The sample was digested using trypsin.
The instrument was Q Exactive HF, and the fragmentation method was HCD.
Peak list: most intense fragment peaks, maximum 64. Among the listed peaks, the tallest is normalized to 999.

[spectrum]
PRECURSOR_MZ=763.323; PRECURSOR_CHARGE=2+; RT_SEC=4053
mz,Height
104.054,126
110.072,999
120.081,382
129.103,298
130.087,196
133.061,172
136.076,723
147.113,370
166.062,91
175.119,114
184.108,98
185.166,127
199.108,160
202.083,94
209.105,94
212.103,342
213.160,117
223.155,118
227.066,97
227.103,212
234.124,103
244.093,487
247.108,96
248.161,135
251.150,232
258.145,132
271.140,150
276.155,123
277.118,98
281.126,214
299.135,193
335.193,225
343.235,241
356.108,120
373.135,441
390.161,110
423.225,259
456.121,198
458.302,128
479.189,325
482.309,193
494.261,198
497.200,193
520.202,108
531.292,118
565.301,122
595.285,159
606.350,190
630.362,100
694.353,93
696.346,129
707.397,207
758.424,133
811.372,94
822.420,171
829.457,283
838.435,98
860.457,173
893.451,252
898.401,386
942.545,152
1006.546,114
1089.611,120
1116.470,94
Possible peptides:
1. (pyro)-QSPNSMSDMAAFEK (high, 99%)
Monoisotopic mass: 1524.6225 Da | Bond coverage: 10 of 13 | Neutral mass: 1524.631 Da | Residues the ladder does not order: Q1-N4
Explained peaks: 104.054 -> imm(M); 120.081 -> imm(F); 129.103 -> y1-H2O; 130.087 -> y1-NH3; 147.113 -> y1; 258.145 -> y2-H2O; 276.155 -> y2; 281.126 -> internal SPN-H2O; 299.135 -> internal SPN; 423.225 -> y3; 479.189 -> b5-H2O; 494.261 -> y4; 497.200 -> b5; 565.301 -> y5; 696.346 -> y6; 811.372 -> y7; 898.401 -> y8; 1116.470 -> y10